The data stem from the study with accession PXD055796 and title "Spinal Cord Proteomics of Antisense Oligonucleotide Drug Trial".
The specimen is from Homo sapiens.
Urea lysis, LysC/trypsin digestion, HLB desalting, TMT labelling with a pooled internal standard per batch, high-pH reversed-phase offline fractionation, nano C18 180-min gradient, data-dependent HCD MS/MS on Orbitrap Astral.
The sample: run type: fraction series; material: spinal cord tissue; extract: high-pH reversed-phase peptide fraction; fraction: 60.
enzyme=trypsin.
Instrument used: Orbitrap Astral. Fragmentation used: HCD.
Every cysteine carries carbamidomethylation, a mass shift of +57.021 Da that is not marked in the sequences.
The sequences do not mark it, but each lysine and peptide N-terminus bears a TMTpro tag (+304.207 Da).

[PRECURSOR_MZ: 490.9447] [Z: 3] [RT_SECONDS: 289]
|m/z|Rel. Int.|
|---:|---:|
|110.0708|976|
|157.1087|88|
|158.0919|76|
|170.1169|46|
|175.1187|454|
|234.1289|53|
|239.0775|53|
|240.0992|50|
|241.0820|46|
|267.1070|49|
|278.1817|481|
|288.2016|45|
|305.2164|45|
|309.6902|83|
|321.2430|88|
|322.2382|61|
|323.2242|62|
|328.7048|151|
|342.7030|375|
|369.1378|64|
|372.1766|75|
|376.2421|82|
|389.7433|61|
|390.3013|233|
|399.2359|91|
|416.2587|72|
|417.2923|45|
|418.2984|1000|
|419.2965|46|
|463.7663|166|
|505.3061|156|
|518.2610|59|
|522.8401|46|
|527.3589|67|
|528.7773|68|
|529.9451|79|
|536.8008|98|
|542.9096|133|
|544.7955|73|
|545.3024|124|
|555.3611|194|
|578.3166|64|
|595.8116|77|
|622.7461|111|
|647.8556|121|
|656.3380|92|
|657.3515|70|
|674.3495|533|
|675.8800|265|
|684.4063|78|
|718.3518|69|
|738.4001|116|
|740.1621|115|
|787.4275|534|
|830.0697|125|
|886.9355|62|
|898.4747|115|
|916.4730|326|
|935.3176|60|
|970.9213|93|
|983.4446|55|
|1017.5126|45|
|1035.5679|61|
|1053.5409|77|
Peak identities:
- y1, 175.1187
- y2, 288.2016
- y3, 416.2587
- y4, 545.3024
- y5, 674.3495
- y6, 787.4275
- y7, 916.4730
- y8, 1053.5409
- b1, 418.2984
- b2, 555.3611
- b2++, 278.1817
- b3, 684.4063
- b3++, 342.7030
- b5++, 463.7663
- y1-H2O, 157.1087
- y1-NH3, 158.0919
- y3-NH3, 399.2359
- y5-H2O, 656.3380
- y7-H2O, 898.4747
- y8-H2O++, 518.2610
- a1, 390.3013
- a2, 527.3589
- int HE, 267.1070
- int ELE, 372.1766
- immonium H, 110.0708
- cleaved tag, 305.2164
Assignment: LHELEEQLR (99%)
Modifications: only the fixed ones
Monoisotopic mass: 1469.8163 Da
Error: -2.7 ppm
Share of listed intensity explained: 67%
Backbone bonds with an ion: 8 of 8
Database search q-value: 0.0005
Source protein: Coiled-coil domain-containing protein 120 (CCDC120, Q96HB5)
Protein positions: 157-165
Species: Homo sapiens